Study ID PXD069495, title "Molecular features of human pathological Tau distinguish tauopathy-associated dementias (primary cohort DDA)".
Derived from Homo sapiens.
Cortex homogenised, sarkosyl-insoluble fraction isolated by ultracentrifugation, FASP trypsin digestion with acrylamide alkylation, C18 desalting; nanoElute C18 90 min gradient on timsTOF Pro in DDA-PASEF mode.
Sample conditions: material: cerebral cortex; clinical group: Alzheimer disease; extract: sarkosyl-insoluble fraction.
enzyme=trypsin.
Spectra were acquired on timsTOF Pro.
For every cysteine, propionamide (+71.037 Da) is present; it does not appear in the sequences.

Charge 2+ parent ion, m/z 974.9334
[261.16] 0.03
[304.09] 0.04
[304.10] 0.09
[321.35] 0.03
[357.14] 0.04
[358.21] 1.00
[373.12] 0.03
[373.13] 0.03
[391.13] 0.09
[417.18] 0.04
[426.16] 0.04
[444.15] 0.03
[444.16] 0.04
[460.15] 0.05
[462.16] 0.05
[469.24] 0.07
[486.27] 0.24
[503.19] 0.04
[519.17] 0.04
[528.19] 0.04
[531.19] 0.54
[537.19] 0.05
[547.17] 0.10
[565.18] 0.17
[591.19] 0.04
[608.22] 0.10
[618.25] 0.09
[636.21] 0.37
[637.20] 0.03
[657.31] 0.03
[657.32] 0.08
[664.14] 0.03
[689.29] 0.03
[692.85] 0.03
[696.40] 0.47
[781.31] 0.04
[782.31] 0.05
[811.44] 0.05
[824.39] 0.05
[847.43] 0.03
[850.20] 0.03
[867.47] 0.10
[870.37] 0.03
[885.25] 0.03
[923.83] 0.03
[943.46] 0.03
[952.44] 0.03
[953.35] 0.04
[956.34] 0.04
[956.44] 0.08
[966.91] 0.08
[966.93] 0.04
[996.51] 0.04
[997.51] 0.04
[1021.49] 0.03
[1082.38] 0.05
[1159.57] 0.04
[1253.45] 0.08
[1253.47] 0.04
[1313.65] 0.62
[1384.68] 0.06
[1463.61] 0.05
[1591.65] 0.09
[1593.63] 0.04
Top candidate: CESCAPGYEGNPIQPGGK
Certainty: 99%
PTMs: only the fixed ones; Theoretical neutral mass: 1947.8455 Da; Error: +3.5 ppm; Matched intensity: 67%; Protein: Basement membrane-specific heparan sulfate proteoglycan core protein (HSPG2, P98160); Location: 851-868; Protein's organism: Homo sapiens; Order not fixed by the main ion series: C1-E2, P6-G7, G10-N11, P12-I13, G16-K18
Fragment annotation: 261.16 y3; 358.21 y4; 486.27 y5; 696.40 y7; 867.47 y9; 996.51 y10; 1159.57 y11; 1313.65 y13; 657.32 y13++; 1384.68 y14; 692.85 y14++; 304.09 b2; 391.13 b3; 565.18 b4; 636.21 b5; 953.35 b8; 1082.38 b9; 1253.45 b11; 1463.61 b13; 1591.65 b14; 469.24 y5-NH3; 373.12 b3-H2O; 547.17 b4-H2O; 608.22 a5; 462.16 int ESCA; 618.25 int PGYEGN; 997.51 y10 iso1